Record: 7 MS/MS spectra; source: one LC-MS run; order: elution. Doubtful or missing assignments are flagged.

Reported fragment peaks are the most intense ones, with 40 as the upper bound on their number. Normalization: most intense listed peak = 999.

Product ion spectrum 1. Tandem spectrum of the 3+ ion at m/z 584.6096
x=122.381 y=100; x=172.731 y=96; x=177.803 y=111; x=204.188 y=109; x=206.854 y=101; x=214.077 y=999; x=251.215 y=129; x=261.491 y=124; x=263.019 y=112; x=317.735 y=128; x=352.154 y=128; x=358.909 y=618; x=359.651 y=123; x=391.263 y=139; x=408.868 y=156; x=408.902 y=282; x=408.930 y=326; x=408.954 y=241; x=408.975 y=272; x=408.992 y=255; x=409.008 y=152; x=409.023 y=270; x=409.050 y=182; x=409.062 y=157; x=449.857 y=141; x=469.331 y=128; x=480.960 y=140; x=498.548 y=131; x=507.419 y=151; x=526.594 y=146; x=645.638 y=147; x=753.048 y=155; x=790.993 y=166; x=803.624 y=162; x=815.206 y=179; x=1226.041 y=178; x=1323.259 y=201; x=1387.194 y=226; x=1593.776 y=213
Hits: none found

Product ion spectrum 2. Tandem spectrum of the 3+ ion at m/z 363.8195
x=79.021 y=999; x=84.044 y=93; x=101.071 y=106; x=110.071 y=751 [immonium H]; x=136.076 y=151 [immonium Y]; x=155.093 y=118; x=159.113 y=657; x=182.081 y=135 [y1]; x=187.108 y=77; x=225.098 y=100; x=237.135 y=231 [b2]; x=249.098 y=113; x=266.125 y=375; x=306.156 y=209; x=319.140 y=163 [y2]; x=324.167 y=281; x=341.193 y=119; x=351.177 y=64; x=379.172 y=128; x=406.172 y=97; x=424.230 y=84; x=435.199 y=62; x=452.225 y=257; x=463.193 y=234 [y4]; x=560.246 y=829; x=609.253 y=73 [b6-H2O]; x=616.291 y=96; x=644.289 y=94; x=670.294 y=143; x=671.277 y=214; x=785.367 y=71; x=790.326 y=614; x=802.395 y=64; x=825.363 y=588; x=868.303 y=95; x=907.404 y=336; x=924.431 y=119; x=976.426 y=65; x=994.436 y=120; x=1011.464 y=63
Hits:
  HVGM(ox)ADSGHY (90%)
Modifications: oxidation on M4; Error: +1.9 ppm; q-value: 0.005; Source protein: Ubl carboxyl-terminal hydrolase 18 (USP18, Q9UMW8); Residues whose order the peaks leave open: H1-V2, G3-D6, S7-G8

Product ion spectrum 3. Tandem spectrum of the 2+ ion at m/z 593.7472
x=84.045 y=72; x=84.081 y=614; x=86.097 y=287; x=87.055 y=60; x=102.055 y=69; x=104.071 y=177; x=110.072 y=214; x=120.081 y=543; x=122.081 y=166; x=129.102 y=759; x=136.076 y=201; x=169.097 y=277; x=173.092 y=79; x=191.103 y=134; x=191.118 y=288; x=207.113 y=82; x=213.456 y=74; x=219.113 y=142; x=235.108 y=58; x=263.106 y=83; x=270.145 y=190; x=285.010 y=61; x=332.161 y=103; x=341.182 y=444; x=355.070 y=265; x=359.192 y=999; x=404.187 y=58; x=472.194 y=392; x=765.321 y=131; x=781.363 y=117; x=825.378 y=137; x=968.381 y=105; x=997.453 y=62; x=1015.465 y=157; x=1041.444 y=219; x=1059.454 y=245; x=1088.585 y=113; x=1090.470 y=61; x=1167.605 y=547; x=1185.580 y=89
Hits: no reliable match

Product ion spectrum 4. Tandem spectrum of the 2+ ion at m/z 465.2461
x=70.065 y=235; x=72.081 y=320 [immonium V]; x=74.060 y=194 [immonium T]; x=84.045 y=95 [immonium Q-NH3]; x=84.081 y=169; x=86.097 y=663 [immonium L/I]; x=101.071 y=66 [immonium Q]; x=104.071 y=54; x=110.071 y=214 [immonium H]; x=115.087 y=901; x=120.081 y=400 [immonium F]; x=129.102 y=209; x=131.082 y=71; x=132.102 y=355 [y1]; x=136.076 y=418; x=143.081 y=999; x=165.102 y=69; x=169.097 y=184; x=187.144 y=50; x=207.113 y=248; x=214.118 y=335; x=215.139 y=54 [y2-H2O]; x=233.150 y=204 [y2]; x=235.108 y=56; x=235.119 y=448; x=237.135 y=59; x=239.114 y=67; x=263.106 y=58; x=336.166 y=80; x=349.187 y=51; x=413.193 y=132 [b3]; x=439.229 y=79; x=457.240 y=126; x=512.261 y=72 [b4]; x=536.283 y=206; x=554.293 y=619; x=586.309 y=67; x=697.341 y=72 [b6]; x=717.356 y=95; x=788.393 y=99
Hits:
  FQHVGQTL (75%)
  none of these (25%)
Apparently also in the isolation window: AAAYPHTSL, 2+, precursor 465.74. Ions: b2 143.081, b3 214.118, y4 457.240, y5 554.293, y6 717.356, y7 788.393

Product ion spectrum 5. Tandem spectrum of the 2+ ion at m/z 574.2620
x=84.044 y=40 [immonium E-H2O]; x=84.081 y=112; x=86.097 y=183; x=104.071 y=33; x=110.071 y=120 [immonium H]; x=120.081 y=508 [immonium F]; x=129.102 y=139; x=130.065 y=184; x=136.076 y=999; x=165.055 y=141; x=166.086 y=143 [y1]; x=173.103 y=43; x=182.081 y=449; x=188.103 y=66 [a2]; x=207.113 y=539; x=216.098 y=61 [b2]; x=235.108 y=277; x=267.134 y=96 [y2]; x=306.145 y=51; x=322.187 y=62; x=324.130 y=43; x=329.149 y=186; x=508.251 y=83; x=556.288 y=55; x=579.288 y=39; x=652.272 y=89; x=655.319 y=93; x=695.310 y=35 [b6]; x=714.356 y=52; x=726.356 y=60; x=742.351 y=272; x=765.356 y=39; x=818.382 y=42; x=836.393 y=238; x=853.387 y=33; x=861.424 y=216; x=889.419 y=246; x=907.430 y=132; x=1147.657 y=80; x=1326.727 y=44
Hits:
  NTVEHNWTF (55%)
  none of these (45%)

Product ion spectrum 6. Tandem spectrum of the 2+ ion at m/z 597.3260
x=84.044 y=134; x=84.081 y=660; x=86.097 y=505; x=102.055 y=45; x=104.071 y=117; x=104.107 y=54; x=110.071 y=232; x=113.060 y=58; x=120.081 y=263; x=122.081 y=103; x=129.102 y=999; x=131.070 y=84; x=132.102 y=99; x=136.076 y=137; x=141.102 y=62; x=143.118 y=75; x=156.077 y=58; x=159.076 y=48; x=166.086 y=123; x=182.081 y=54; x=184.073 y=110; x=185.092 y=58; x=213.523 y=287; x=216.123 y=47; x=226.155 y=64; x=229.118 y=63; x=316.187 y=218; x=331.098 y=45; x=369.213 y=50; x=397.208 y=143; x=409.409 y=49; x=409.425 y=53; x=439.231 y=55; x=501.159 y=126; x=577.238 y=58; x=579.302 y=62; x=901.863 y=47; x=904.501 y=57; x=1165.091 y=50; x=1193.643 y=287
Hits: no reliable match

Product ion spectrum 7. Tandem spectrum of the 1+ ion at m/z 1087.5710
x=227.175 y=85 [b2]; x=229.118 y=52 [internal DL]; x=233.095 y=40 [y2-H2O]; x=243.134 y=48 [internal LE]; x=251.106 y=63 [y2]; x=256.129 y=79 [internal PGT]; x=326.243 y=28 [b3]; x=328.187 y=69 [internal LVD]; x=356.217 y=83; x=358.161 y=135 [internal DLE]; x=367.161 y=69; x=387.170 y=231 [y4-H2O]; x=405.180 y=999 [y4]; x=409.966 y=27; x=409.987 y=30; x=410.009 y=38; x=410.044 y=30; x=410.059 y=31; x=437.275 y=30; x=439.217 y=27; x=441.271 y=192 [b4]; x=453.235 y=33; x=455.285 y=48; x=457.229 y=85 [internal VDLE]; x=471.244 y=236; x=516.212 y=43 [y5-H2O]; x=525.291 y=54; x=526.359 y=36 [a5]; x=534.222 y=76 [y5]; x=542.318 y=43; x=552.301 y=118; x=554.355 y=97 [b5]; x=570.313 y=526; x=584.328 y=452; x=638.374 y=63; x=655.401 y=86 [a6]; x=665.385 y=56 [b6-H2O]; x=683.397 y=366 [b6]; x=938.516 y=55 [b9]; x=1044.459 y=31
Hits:
  ILVDLEPGTM (99%)
Modifications: none; Error: +0.6 ppm; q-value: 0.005; Residues whose order the peaks leave open: P7-G8

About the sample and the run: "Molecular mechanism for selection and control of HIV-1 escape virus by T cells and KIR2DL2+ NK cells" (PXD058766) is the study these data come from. Organisms in this study: Homo sapiens and Human immunodeficiency virus 1. Sample details: strain: CD4.221-C*12:02; material: B lymphoblastoid cells; treatment: HIV-1 NL4-3 PolV472A infection; genotype: virus Pol V472A mutant; time: 3 days post infection; extract: HLA class I peptides (W6/32 immunoprecipitation); fraction: odd fraction pool. The peptides were not produced by a protease digestion step. For these measurements the instrument was Q Exactive HF.